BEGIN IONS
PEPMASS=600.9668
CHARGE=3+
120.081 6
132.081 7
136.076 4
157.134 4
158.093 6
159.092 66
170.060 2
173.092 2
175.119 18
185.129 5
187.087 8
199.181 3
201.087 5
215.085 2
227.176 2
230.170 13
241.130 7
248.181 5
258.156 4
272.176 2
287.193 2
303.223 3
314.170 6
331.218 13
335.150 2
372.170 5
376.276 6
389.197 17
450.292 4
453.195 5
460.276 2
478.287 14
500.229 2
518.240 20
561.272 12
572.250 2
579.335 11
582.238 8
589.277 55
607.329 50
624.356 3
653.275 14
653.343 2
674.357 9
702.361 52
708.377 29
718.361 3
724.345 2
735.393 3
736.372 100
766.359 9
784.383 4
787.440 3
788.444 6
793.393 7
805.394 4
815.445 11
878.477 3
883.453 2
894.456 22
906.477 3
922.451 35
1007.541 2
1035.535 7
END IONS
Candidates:
* [+229.1629]-TFEEWLLAEM[+15.9949]MR [0.50]
* [+229.1629]-TFEEWLLAEMM[+15.9949]R [0.50]
Same sequence; the site is what is uncertain.
Ions assigned (best match):
120.08 → imm F
157.13 → int(LA-CO)
158.09 → y1-NH3
159.09 → imm W
173.09 → int(AE-CO)
175.12 → y1
185.13 → int(LA)
199.18 → int(LL-CO)
201.09 → int(AE)
227.18 → int(LL)
230.17 → tag ion
303.22 → a1
314.17 → int(LAE)
331.22 → b1
389.20 → y3-CH4SO
450.29 → a2
453.20 → y3
460.28 → b2-H2O
478.29 → b2
518.24 → y4-CH4SO
579.34 → a3
582.24 → y4
589.28 → y9-NH3²⁺
607.33 → b3
653.28 → y5
702.36 → y6-CH4SO
708.38 → a4
718.36 → b4-H2O
736.37 → b4
766.36 → y6
815.45 → y7-CH4SO
894.46 → a5
922.45 → b5
1007.54 → a6
1035.54 → b6

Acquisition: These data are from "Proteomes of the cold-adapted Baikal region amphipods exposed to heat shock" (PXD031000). The digestion used trypsin. The experiment used Q Exactive as its mass spectrometer. Charge deconvolution was applied to those fragments whose charge was readable.